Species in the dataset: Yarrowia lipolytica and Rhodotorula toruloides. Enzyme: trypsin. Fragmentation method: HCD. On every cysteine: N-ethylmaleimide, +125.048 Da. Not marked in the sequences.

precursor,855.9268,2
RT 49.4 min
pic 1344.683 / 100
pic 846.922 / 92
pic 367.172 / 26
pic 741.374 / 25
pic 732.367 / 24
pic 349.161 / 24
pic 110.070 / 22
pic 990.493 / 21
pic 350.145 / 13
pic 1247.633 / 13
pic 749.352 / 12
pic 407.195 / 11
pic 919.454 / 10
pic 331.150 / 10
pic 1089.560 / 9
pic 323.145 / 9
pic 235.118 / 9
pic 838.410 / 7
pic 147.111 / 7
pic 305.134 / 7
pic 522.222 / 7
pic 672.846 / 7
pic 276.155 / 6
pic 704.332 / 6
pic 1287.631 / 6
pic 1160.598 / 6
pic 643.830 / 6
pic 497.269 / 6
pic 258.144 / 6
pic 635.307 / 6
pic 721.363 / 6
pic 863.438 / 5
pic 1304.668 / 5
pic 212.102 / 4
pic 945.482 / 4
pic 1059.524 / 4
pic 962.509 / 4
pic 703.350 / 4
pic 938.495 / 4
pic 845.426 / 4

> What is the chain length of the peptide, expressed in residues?
It contains 16 residues.

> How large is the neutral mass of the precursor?
Computed: 1709.839 Da. Method: (m/z − 1.00728) × 2.

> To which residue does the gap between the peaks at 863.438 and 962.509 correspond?
The spacing of 99.071 matches valine (V), whose residue mass is 99.068.

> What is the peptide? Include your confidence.
QTHPSAVAAVNLDMEK (prob. 0.99)

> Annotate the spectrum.
- 110.07: imm H
- 147.11: y1
- 212.10: b2-18
- 235.12: internal HP
- 258.14: y2-18
- 276.16: y2
- 349.16: b3-18
- 350.15: b3-17
- 367.17: b3
- 407.20: y3
- 497.27: internal PSAVAA
- 522.22: y4
- 635.31: y5
- 643.83: b13-18^2
- 672.85: y13^2
- 703.35: b7-18
- 704.33: b7-17
- 721.36: b7
- 732.37: y14-18^2
- 741.37: y14^2
- 749.35: y6
- 845.43: b9-18
- 846.92: precursor-18^2
- 863.44: b9
- 919.45: y8
- 945.48: b10-17
- 962.51: b10
- 990.49: y9
- 1059.52: b11-17
- 1089.56: y10
- 1160.60: y11
- 1247.63: y12
- 1287.63: b13-17
- 1304.67: b13
- 1344.68: y13

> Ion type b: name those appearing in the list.
b3, b7, b9, b10 and b13.

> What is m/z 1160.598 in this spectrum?
Identity of m/z 1160.598: y11 - the last 11 residues (AVAAVNLDMEK), charge 1+.

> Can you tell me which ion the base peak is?
At m/z 1344.683: y13, corresponding to the last 13 residues (PSAVAAVNLDMEK), charge 1+.

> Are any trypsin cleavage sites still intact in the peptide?
None.